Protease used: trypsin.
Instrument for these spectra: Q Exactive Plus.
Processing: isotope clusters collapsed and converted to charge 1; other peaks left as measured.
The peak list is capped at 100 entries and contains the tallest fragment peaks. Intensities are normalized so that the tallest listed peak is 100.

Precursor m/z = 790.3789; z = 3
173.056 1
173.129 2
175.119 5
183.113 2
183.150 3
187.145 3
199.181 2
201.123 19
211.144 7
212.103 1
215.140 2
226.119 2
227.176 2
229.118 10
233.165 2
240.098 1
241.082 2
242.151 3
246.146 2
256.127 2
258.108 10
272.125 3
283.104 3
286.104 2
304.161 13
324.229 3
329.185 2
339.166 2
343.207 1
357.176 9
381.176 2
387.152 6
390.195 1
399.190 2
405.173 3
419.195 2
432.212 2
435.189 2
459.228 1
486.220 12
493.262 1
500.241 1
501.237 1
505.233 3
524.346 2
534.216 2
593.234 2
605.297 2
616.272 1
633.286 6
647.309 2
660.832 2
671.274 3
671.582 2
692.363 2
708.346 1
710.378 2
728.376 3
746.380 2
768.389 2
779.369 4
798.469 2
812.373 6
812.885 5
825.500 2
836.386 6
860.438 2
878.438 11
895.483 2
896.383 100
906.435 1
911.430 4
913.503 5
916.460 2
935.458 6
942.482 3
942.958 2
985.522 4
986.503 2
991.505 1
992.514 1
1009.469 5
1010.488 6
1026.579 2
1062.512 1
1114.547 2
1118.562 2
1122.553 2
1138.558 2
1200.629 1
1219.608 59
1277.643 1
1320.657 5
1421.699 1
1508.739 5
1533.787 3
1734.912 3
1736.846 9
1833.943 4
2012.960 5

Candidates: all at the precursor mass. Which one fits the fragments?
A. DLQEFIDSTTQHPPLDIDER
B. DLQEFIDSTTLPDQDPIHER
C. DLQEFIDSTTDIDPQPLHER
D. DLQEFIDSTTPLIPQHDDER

D; DLQEFIDSTTPLIPQHDDER.

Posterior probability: 0.99
Matched peaks: 175.119 (y1), 183.150 (int PL-28), 199.181 (int LI-28), 201.123 (a2), 211.144 (int PL), 226.119 (int PQ), 227.176 (int LI), 229.118 (b2), 240.098 (int QE-18), 242.151 (int LQ), 258.108 (int QE), 304.161 (y2), 324.229 (int PLI), 329.185 (a3), 339.166 (b3-18), 357.176 (b3), 405.173 (int QEF), 419.195 (y3), 486.220 (b4), 505.233 (y8^2), 534.216 (y4), 593.234 (int PQHDD), 605.297 (a5), 633.286 (b5), 660.832 (y11^2), 671.274 (y5), 746.380 (b6), 896.383 (y7), 1009.469 (y8), 1122.553 (y9), 1219.608 (y10), 1320.657 (y11), 1421.699 (y12), 1508.739 (y13), 1736.846 (y15), 2012.960 (y17)